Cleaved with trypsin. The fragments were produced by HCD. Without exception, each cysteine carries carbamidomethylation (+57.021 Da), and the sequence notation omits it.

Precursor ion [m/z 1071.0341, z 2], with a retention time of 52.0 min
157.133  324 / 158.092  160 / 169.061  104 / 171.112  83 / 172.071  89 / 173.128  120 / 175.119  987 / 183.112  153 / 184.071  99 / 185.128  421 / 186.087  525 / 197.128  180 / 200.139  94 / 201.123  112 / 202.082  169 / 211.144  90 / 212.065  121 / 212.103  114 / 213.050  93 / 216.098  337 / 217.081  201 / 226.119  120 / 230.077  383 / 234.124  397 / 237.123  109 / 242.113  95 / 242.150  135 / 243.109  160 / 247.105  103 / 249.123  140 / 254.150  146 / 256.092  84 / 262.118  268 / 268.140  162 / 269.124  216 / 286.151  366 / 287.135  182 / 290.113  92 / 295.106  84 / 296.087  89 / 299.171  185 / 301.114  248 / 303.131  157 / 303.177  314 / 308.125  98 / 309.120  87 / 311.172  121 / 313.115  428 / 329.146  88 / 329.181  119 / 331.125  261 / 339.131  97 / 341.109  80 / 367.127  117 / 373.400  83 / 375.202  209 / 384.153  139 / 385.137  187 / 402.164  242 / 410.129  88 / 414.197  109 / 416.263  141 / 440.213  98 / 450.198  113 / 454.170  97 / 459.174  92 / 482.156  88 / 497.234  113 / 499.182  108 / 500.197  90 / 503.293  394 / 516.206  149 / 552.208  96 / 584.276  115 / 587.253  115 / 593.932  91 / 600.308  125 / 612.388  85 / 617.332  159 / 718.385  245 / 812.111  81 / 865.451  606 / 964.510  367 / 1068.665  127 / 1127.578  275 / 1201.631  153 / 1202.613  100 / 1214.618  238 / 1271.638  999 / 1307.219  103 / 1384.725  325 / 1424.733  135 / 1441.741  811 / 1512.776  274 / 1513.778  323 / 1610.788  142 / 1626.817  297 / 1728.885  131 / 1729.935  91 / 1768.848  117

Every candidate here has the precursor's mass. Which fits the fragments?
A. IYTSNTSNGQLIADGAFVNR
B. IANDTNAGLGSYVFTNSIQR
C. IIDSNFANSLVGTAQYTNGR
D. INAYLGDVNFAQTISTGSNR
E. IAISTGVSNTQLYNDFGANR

B, sequence IANDTNAGLGSYVFTNSIQR.

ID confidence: near certain
What each peak is: 1271.64 [y11+], 175.12 [y1+], 1441.74 [y13+], 865.45 [y7+], 186.09 [int AN], 313.12 [int NDT-H2O], 185.13 [b2+], 503.29 [y4+], 230.08 [int ND], 964.51 [y8+], 286.15 [y2-NH3+], 216.10 [int TN], 1384.73 [y12+], 157.13 [a2+], 1513.78 [y14+ isotope], 303.18 [y2+], 1626.82 [y15+], 1127.58 [y9+], 1512.78 [y14+], 331.13 [int NDT], 301.11 [int AND], 718.39 [y6+], 402.16 [int ANDT], 1214.62 [y10+], 269.12 [int TNA-H2O], 217.08 [int DT], 299.17 [b3+], 287.14 [int TNA], 202.08 [int NS], 158.09 [y1-NH3+], 243.11 [int NAG], 617.33 [y5+], 303.13 [int TNS], 183.11 [int SI-H2O], 416.26 [y3+], 249.12 [int FT], 242.15 [int IQ], 1424.73 [y13-NH3+], 600.31 [y5-NH3+], 311.17 [int SIQ-H2O], 173.13 [int SI-CO], 329.18 [int SIQ], 497.23 [b5-H2O+], 450.20 [int FTNS], 201.12 [int SI], 414.20 [b4+], 184.07 [int NS-H2O], 308.13 [int GSY], 290.11 [int GSY-H2O], 171.11 [int GL]